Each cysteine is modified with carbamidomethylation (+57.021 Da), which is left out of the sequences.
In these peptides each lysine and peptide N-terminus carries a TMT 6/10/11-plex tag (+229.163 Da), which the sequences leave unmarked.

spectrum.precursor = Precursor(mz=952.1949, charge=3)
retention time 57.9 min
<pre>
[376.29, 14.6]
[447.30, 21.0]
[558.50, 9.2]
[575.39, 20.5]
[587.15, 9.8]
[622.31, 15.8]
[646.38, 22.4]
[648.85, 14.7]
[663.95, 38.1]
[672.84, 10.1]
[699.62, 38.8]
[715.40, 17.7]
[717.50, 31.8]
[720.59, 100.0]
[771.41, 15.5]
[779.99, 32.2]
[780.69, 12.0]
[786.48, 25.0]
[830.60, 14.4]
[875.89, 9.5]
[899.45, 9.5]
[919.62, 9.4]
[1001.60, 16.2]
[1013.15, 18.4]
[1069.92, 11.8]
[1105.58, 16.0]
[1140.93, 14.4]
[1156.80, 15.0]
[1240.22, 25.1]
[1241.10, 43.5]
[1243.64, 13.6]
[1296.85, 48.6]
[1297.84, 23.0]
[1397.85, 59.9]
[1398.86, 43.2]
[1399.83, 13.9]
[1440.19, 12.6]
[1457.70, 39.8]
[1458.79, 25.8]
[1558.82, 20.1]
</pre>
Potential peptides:
  DADLAASGAGGGATITPQQLIAAQAK (99%)
Modified residues: only the fixed ones | Monoisotopic mass: 2853.5602 Da | Precursor error: +0.9 ppm | Intensity explained: 85% | Bonds covered: 14 of 25 | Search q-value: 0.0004 | Source protein: Uncharacterized protein (PCAL00307_LOCUS1307, A0A7S3ZK66) | Species: Pelagomonas calceolata
Interpreted peaks: 376.29 [y1], 447.30 [y2], 558.50 [b11++ or y3-NH3], 575.39 [y3], 622.31 [b13++], 646.38 [y4], 648.85 [y10++], 663.95 [b14-H2O++], 672.84 [b14++], 699.62 [y11++], 715.40 [b5], 717.50 [y5], 720.59 [b15-H2O++], 779.99 [b16++], 786.48 [b6], 830.60 [y6], 899.45 [y16++], 1001.60 [b9], 1013.15 [b20++], 1069.92 [b21++], 1105.58 [b22++], 1140.93 [b23++], 1240.22 [b25++], 1243.64 [b13], 1296.85 [y10], 1297.84 [y10 isotope], 1397.85 [y11], 1398.86 [y11 isotope], 1457.70 [b15], 1458.79 [b15 isotope], 1558.82 [b16]

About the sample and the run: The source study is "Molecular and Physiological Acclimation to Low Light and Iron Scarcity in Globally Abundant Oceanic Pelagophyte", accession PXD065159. The specimen is from Pelagomonas calceolata. The study examines how the marine pelagophyte Pelagomonas calceolata acclimates to combined iron and light limitation. Cultures grown at high or low light and iron replete, deplete, or iron-resupplied were sampled at day and night for TMT-labelled proteomics, pooled into five TMT 10-plex sets with internal reference channels and fractionated by high-pH chromatography. Sample conditions: strain: CCMP1756; material: cells; medium: Aquil synthetic seawater; mixed conditions: iron replete, deplete and resupply at high and low light, day and night, plus pooled reference; fraction: 9. Proteolysis: trypsin. The fragmentation method was CID, and the measurements were made on LTQ Orbitrap Velos. Fragment tolerance: 0.5 m/z.